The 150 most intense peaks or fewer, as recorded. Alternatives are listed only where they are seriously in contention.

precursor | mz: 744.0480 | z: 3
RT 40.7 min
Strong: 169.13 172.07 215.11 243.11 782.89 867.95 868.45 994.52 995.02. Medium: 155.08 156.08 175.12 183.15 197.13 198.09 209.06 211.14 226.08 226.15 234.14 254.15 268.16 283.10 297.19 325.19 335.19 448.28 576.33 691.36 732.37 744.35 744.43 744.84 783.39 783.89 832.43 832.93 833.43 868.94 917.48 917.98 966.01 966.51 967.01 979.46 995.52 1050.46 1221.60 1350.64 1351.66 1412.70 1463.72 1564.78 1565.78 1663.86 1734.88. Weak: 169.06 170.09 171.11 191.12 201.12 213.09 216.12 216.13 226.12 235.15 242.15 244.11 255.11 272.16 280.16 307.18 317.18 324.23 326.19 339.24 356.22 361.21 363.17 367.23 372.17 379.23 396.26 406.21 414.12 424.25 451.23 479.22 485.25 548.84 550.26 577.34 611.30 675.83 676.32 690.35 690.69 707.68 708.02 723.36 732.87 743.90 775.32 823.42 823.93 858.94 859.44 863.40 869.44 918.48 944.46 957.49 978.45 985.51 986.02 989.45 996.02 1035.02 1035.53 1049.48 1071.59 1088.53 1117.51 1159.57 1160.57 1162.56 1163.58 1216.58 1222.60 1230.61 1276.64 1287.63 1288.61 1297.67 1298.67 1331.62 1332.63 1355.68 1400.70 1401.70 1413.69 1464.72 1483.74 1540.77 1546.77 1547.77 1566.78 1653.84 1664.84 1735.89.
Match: (cam)-NAGPVAVTIETTRGDDGALTSK [0.35]
Precursor neutral mass: 2229.122 Da
Peak annotations:
int(GP) 155.08
int(PV-CO) 169.13
int(VA) 171.11
b1 172.07
int(PV) 197.13
int(VT) 201.12
a2 215.11
a2 iso1 216.12
y2-H2O 216.13
b2-NH3 226.08
int(AGP) 226.12
y2 234.14
y2 iso1 235.15
int(GAL) 242.15
b2 243.11
b2 iso1 244.11
int(GPV) 254.15
int(PVA) 268.16
int(AVT) 272.16
b3-NH3 283.10
y3-H2O 317.18
int(AGPV) 325.19
int(AGPV) iso1 326.19
y3 335.19
int(PVAV) 367.23
y4 448.28
b5-NH3 479.22
b6-NH3 550.26
y6 576.33
y6 iso1 577.34
y12(2+) 611.30
y13(2+) 675.83
y13(2+) iso1 676.32
y7 691.36
y14-H2O(2+) 723.36
y14(2+) 732.37
y14(2+) iso1 732.87
y15(2+) 782.89
y15(2+) iso1 783.39
y15(2+) iso2 783.89
y16-H2O(2+) 823.42
y16(2+) 832.43
y16(2+) iso1 832.93
y16(2+) iso2 833.43
y17-H2O(2+) 858.94
y17-H2O(2+) iso1 859.44
y9 863.40
y17(2+) 867.95
y17(2+) iso1 868.45
y17(2+) iso2 868.94
y17(2+) iso3 869.44
y18(2+) 917.48
y18(2+) iso1 917.98
y18(2+) iso2 918.48
y19-NH3(2+) 957.49
y19(2+) 966.01
y19(2+) iso1 966.51
y19(2+) iso2 967.01
y20-H2O(2+) 985.51
y20-H2O(2+) iso1 986.02
y20(2+) 994.52
y20(2+) iso1 995.02
y20(2+) iso2 995.52
y20(2+) iso3 996.02
y12 1221.60
y13 1350.64
y13 iso1 1351.66
y14 1463.72
y14 iso1 1464.72
y15-H2O 1546.77
y15-NH3 1547.77
y15 1564.78
y15 iso1 1565.78
y15 iso2 1566.78
y16 1663.86
y17 1734.88
y17 iso1 1735.89

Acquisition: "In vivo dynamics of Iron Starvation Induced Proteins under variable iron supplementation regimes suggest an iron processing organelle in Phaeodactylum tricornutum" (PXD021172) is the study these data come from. The sample analysed here came from Phaeodactylum tricornutum. Conditions of this sample: material: cells. Cleavage enzyme: trypsin. The instrument used was Q Exactive Plus.